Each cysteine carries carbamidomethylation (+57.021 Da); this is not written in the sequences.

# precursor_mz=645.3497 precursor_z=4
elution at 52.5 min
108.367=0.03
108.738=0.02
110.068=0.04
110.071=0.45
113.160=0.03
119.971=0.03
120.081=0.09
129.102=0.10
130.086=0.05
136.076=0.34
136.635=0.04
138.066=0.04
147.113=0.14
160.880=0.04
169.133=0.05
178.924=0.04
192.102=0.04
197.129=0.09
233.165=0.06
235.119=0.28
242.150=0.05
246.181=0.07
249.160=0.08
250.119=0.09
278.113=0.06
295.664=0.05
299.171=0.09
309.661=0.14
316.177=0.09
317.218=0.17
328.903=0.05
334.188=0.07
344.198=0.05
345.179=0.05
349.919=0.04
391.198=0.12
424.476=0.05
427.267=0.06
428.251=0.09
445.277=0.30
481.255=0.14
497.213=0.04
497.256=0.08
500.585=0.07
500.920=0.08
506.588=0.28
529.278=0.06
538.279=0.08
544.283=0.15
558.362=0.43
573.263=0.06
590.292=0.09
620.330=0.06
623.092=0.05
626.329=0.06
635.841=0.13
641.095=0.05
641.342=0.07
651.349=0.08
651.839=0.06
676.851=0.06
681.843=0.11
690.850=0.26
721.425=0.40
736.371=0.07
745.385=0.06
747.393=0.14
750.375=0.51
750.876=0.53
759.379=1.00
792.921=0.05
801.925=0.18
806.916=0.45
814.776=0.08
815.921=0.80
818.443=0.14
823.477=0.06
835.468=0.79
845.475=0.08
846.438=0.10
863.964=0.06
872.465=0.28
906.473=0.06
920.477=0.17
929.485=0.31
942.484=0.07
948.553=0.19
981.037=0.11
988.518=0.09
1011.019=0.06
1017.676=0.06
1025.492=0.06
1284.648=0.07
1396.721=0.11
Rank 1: HPVFHAEDRLVSELLNYIQAVK
How sure: 99%
Mods: none
Elemental formula: C118H184N32O33
Error: -0.3 ppm
Bond coverage: 14 of 21
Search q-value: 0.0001
Order not fixed by the main ion series: H1-P2, E7-E13
Explained peaks: 759.379 b13++ | 815.921 b14++ | 835.468 y7 | 750.876 b13-H2O++ 13C | 750.375 b13-H2O++ | 806.916 b14-H2O++ | 110.071 imm. H | 558.362 y5 | 721.425 y6 | 136.076 imm. Y | 929.485 b16++ | 445.277 y4 | 506.588 b13+++ | 235.119 b2 | 872.465 b15++ | 948.553 y8 | 920.477 b16-H2O++ | 317.218 y3 | 544.283 b14+++ | 481.255 b4 | 147.113 y1 | 309.661 b5++ | 818.443 y7-NH3 | 391.198 LNY internal | 981.037 y17++ | 129.102 y1-H2O | 250.119 NY-CO internal | 316.177 b3-H2O | 428.251 y4-NH3 | 120.081 imm. F | 299.171 QAV internal | 197.129 PV internal | 246.181 y2 | 1284.648 b11-NH3 | 334.188 b3 | 641.342 parent-NH3++++ 13C | 1011.019 b17++ | 278.113 NY internal | 427.267 y4-H2O | 344.198 PVF internal | 345.179 b6++ | 130.086 y1-NH3 | 641.095 parent-NH3++++ | 242.150 IQ internal | 169.133 PV-CO internal

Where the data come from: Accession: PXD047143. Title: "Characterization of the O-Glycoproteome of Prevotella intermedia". Material from Prevotella intermedia ATCC 25611 = DSM 20706 was analysed. Conditions of this sample: strain: ATCC 25611. The peptides result from digestion with trypsin. The spectra were recorded on Orbitrap Fusion Lumos.